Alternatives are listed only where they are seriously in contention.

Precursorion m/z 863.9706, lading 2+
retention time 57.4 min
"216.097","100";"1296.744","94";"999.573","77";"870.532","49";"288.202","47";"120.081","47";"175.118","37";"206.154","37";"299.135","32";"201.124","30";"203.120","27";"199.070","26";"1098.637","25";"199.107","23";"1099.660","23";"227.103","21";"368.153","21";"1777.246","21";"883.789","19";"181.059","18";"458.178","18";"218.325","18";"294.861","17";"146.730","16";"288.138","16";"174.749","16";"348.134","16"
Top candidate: SQTNPTVELNLLELR
Posterior probability: 0.99
Also possible: none in contention
Modifications: none | Elemental formula: C74H127N21O26 | Calculated monoisotopic mass: 1725.9261 Da | Cleavages seen: 7 of 14 | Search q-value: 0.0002 | Peptide ends: one end was not made by the enzyme
Annotation:
mz,ion
175.118,y1
288.202,y2
870.532,y7
999.573,y8
1098.637,y9
1296.744,y11
216.097,b2
199.070,b2-NH3
299.135,b3-H2O
199.107,PT internal
201.124,TV internal

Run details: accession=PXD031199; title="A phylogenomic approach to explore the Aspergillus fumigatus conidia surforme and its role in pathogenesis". The protease used was trypsin. MS/MS acquired on Q Exactive HF.